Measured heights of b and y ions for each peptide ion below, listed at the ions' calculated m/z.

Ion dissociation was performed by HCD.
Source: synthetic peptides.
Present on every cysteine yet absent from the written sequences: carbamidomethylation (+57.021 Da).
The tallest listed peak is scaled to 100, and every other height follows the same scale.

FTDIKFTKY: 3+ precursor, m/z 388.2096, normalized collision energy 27
182.081:44 [y(1)+],249.123:11 [b(2)+],279.650:3 [y(4)++]
310.176:21 [y(2)+],343.697:16 [y(5)++],364.150:19 [b(3)+]
400.239:50 [y(6)++],411.224:14 [y(3)+],457.753:31 [y(7)++]
508.277:100 [y(8)++],558.292:42 [y(4)+],605.329:10 [b(5)+]
686.387:30 [y(5)+],799.471:10 [y(6)+],914.498:3 [y(7)+]

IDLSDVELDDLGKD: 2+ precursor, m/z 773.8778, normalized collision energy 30
229.118:100 [b(2)+],262.140:15 [y(2)+],319.161:37 [y(3)+]
342.202:26 [b(3)+],429.234:11 [b(4)+],432.245:30 [y(4)+]
502.251:6 [y(9)++],544.261:23 [b(5)+],547.272:21 [y(5)+]
643.330:8 [b(6)+],659.822:3 [y(12)++],662.299:29 [y(6)+]
772.372:10 [b(7)+],775.383:34 [y(7)+],885.456:1 [b(8)+]
904.426:57 [y(8)+],1000.483:2 [b(9)+],1003.494:33 [y(9)+]
1115.510:4 [b(10)+],1118.521:38 [y(10)+],1205.553:70 [y(11)+]
1318.637:21 [y(12)+],1433.664:22 [y(13)+]

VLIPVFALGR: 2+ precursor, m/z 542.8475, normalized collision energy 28
213.160:57 [b(2)+],326.244:8 [b(3)+],380.229:46 [y(7)++]
416.262:2 [y(4)+],436.771:15 [y(8)++],563.330:12 [y(5)+]
662.398:4 [y(6)+],759.451:100 [y(7)+],872.535:10 [y(8)+]

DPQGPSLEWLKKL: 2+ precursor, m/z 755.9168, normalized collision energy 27
213.087:3 [b(2)+],260.197:15 [y(2)+],341.146:6 [b(3)+]
388.292:8 [y(3)+],398.167:10 [b(4)+],501.376:3 [y(4)+]
557.337:1 [y(9)++],585.848:2 [y(10)++],649.877:7 [y(11)++]
687.455:5 [y(5)+],690.370:8 [b(12)++],695.336:2 [b(7)+]
698.403:100 [y(12)++],816.498:3 [y(6)+],824.378:3 [b(8)+]
1010.458:3 [b(9)+],1113.667:9 [y(9)+],1123.542:4 [b(10)+]
1170.688:14 [y(10)+],1251.637:2 [b(11)+],1298.747:2 [y(11)+]

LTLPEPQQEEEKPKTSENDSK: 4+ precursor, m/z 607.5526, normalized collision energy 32
147.113:16 [y(1)+],215.139:42 [b(2)+],234.145:35 [y(2)+]
463.215:6 [y(4)+],503.246:9 [y(9)++],567.293:7 [y(10)++]
625.297:93 [y(16)+++],631.815:4 [y(11)++],668.312:5 [y(17)+++]
679.289:8 [y(6)+],696.336:10 [y(12)++],700.662:51 [y(18)+++]
738.357:24 [y(19)+++],760.857:11 [y(13)++],780.337:8 [y(7)+]
824.887:14 [y(14)++],888.916:11 [y(15)++],908.432:5 [y(8)+]
937.442:100 [y(16)++],1005.485:25 [y(9)+],1050.490:13 [y(18)++]
1391.665:6 [y(12)+]